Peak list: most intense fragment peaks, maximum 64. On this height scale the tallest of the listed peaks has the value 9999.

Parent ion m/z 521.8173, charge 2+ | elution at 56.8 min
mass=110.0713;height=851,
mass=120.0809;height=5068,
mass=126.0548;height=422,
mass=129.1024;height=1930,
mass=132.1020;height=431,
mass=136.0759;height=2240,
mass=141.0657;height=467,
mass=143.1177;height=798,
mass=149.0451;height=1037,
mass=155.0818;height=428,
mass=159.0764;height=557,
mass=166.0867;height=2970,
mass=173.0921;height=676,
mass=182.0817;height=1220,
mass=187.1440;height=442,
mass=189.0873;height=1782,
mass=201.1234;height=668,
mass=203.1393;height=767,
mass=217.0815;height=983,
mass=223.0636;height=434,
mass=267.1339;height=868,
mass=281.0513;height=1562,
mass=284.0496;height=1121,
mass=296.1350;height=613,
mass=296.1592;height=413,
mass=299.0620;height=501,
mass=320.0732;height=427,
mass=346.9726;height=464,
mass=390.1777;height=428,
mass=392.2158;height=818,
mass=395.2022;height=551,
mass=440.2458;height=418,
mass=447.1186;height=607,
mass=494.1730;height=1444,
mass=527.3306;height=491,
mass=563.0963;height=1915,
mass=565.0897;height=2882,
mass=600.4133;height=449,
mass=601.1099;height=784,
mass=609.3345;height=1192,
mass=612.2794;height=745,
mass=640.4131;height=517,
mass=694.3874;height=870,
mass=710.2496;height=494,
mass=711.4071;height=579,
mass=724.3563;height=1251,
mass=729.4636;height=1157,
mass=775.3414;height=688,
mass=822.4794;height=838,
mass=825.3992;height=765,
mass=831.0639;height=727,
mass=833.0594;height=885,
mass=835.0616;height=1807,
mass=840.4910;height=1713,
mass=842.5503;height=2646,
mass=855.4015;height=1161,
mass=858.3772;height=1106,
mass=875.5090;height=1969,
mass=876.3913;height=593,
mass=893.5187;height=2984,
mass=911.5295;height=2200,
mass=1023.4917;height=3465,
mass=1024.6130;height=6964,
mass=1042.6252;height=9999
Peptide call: EAIERLKAL [99%]
Elemental formula: C46H83N13O14
Calculated mass: 1041.6182 Da
Precursor mass error: +1.7 ppm
Explained intensity: 28%
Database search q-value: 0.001
Measured neutral mass: 1041.620 Da
Order not shown by the fragments: E1-A2, R5-K7
What each peak is:
m/z 132.10: y1
m/z 173.09: a2
m/z 203.14: y2
m/z 296.16: b3-H2O
m/z 600.41: y5
m/z 694.39: b6-H2O
m/z 729.46: y6
m/z 822.48: b7-H2O
m/z 840.49: b7
m/z 842.55: y7
m/z 893.52: b8-H2O
m/z 911.53: b8
m/z 1042.63: precursor

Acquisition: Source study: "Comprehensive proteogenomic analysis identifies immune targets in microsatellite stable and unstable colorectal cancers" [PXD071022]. Source species: Homo sapiens. The sample: material: primary tumor tissue (colon); clinical group: colorectal signet ring cell carcinoma; extract: HLA class I peptides (W6/32 immunoprecipitation). The peptides were measured without protease digestion. Source instrument: Orbitrap Ascend.